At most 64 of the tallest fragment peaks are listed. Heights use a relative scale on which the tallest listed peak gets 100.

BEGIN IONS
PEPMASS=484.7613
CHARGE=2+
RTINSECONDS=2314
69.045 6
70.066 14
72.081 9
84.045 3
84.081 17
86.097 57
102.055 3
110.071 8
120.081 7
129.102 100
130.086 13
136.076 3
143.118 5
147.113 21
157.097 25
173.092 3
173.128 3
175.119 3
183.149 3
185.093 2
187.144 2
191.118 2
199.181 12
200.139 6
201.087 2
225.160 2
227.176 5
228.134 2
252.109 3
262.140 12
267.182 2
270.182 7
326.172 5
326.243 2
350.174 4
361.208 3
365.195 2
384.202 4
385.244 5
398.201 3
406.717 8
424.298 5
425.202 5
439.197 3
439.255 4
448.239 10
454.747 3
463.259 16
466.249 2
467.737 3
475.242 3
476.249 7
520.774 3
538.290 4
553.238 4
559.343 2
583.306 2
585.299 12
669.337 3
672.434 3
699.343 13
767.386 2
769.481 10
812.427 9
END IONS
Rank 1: [Carbamyl]-ILNHSVDK
Certainty: low, 50%
Could also be: [Carbamyl]-IINHSVDK (low, 50%)
Leucine and isoleucine cannot be told apart here.
Observed mass: 967.508 Da
Fragment matches (first sequence):
a1 129.102
imm. L/I 86.097
b1 157.097
y1 147.113
imm. K-NH3 84.081
y1-NH3 130.086
y6 699.343
y5 585.299
y2 262.140
y4 448.239
y7 812.427
imm. V 72.081
imm. H 110.071
y7++ 406.717
p-NH3++ 476.249
b2 270.182
LN-CO internal 200.139
y6++ 350.174
y7-NH3++ 398.201
NH internal 252.109
HSVD internal 439.197
y3 361.208
LNH internal 365.195
LN internal 228.134

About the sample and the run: Biological source: Homo sapiens. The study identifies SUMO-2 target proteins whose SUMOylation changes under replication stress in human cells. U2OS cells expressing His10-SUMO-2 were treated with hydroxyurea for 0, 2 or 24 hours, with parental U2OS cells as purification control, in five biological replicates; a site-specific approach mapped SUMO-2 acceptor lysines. Conditions of this sample: strain: U2OS; treatment: untreated; time: 0 h; extract: His10-SUMO-2 conjugate purification (denaturing). Proteins were cut into peptides with trypsin. Which fragmentation method? HCD.